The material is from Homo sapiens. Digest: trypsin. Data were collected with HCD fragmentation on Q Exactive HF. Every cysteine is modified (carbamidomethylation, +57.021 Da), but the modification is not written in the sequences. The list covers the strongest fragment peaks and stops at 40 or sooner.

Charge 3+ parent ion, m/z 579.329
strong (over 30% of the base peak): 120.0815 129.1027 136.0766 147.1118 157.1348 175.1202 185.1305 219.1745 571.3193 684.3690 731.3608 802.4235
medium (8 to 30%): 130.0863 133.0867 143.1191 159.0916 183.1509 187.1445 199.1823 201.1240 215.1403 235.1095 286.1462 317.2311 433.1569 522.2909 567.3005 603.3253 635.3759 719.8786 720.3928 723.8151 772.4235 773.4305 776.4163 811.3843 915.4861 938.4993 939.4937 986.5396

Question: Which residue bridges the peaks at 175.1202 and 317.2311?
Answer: For a gap of 142.1109, the match is lysine (K) with methylation, with residue mass 142.1106.

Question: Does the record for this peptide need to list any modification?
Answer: Affirmative: methylation on K15.

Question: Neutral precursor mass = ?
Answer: That works out to 1734.965 Da: (m/z − 1.00728) × 3.

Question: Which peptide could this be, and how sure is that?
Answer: ALLAYAFALAGNQDK[+14.0157]R (prob. 0.90)

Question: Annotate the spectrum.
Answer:
y1 175.1202
y2 317.2311
y7 802.4235
y8 915.4861
y9 986.5396
y10^2 567.3005
y12^2 684.3690
y13^2 719.8786
y14^2 776.4163
b2 185.1305
b15-H2O^2 772.4235
a2 157.1348
internal AY 235.1095
imm. F 120.0815
imm. Y 136.0766

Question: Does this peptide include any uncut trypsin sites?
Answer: Count: 0.

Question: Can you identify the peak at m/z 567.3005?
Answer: Peak at m/z 567.3005, assigned y10^2: the last 10 residues (FALAGNQDKR), charge 2+.

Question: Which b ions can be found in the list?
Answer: b2.